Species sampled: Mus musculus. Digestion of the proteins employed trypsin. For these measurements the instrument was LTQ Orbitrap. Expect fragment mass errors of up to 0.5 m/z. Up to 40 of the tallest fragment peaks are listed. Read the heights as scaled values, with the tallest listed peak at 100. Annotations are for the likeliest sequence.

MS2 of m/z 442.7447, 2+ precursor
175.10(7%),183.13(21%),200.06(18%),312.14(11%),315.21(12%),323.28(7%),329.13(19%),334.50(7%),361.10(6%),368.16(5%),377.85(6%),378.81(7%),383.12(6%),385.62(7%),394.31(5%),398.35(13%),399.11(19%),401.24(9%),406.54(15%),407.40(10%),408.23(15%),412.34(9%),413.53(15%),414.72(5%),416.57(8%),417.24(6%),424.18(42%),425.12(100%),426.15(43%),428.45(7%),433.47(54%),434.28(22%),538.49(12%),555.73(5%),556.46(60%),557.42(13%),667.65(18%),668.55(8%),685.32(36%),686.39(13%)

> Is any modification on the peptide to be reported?
No, none.

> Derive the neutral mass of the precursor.
Using (m/z − 1.00728) × 2, the mass is 883.475 Da.

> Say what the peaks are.
556.46 [y5], 685.32 [y6], 200.06 [b2], 329.13 [b3], 183.13 [b2-NH3], 312.14 [b3-NH3], 408.23 [b4-H2O], 433.47 [parent-H2O++], 557.42 [y5 isotope], 686.39 [y6 isotope]

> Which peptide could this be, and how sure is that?
AQEPPKSK, 98%

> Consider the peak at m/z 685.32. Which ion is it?
The peak at m/z 685.32 is the ion y6, which here means the last 6 residues (EPPKSK), charge 1+.

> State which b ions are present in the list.
b2 and b3.